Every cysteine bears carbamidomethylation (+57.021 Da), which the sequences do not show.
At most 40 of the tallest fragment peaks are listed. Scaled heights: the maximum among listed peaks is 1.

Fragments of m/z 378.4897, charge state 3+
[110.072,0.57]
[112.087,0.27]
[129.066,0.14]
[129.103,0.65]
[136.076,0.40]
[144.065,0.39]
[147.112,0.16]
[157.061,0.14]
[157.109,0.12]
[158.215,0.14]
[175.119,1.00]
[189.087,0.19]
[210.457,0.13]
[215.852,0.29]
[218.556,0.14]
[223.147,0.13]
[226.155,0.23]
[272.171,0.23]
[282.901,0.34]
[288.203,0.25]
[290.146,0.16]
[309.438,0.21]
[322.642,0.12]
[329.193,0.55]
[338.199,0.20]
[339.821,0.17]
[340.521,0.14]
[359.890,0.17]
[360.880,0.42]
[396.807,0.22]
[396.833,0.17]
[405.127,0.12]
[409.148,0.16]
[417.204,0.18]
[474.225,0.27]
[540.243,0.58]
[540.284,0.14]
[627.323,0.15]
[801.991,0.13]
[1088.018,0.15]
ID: no reliable match
Observed mass: 1132.447 Da

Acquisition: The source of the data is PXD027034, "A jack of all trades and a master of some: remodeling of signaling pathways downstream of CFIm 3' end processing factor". The sample analysed here came from Homo sapiens. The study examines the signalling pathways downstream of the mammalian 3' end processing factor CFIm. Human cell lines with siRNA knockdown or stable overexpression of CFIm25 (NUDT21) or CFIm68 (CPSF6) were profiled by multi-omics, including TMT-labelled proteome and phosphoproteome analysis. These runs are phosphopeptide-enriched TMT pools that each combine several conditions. Acquisition instrument: Q Exactive HF.